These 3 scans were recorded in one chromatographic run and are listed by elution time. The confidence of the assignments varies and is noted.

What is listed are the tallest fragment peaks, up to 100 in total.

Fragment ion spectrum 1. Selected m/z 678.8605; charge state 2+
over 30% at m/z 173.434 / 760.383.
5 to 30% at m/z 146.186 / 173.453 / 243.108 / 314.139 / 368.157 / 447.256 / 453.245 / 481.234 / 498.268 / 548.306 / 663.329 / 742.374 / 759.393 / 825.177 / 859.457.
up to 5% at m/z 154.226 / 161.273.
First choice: AAAGNIVPN(deam)TTGAAK (probable, 90%)
Marked peaks: 447.26 y5; 548.31 y6; 663.33 y7; 760.38 y8; 859.46 y9; 498.27 b6; 742.37 y8-H2O; 368.16 b5-NH3; 481.23 b6-NH3; 243.11 int(AGN)

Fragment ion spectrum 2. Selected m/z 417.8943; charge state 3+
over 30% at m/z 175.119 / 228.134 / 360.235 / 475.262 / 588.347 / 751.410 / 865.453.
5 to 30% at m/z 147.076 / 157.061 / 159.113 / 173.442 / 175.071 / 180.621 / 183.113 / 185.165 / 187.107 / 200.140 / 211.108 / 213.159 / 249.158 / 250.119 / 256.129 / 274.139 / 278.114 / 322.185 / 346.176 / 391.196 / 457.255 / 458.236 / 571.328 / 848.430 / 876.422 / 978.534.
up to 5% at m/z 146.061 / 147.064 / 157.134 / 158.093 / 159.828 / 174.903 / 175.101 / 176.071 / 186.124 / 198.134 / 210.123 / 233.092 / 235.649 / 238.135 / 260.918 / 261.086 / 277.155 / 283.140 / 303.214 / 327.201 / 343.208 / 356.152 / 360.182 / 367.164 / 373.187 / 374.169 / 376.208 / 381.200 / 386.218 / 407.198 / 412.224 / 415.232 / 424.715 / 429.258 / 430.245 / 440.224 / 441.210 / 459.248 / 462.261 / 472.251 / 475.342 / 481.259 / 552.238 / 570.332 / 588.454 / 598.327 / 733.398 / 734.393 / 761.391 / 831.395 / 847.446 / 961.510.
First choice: SSVLNYLN(deam)GKR (secure, 99%)
Marked peaks: 175.12 y1; 303.21 y2; 360.24 y3; 180.62 y3²⁺; 475.26 y4; 238.14 y4²⁺; 588.35 y5; 751.41 y6; 376.21 y6²⁺; 865.45 y7; 978.53 y8; 175.07 b2; 274.14 b3; 158.09 y1-NH3; 343.21 y3-NH3; 458.24 y4-NH3; 848.43 y7-NH3; 424.72 y7-NH3²⁺; 961.51 y8-NH3; 481.26 y8-NH3²⁺; 157.06 b2-H2O; 256.13 b3-H2O; 147.08 a2; 159.11 int(SV-CO); 185.17 int(VL-CO); 186.12 int(GK); 187.11 int(SV); 200.14 int(LN-CO); 213.16 int(VL); 228.13 int(LN); 249.16 int(YL-CO); 250.12 int(NY-CO); 277.16 int(YL); 278.11 int(NY); 327.20 int(VLN); 391.20 int(LNY)

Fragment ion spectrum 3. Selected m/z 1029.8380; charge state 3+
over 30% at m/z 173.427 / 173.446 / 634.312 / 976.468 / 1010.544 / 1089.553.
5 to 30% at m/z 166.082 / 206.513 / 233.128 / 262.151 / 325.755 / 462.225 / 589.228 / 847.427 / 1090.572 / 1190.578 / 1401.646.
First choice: LGAQQNRLESTQN(deam)NLNNTLENVTAAESR picked at isotope +1 (outside chance, 20%) / LGAQQNRLESTQNNLN(deam)NTLENVTAAESR picked at isotope +1 (outside chance, 20%) / LGAQQNRLESTQNN(deam)LNNTLENVTAAESR picked at isotope +1 (outside chance, 20%) / LGAQQNRLESTQNNLNN(deam)TLENVTAAESR picked at isotope +1 (outside chance, 10%) / other (outside chance, 30%)
Marked peaks for the leading candidate: 262.15 y2; 462.23 y4; 634.31 y6; 847.43 y8; 976.47 y9; 1089.55 y10; 1190.58 y11; 1010.54 b9; 1401.65 y13-NH3

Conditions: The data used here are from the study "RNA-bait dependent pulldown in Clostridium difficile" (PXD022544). Species: Clostridioides difficile 630. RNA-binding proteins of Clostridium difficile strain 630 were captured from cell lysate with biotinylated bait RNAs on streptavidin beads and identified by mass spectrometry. The sample: strain: 630; material: cell lysate; extract: RNA-bait pull-down eluate (streptavidin beads). Enzyme used for proteolysis: trypsin. Spectra from Orbitrap Fusion, fragmentation method HCD.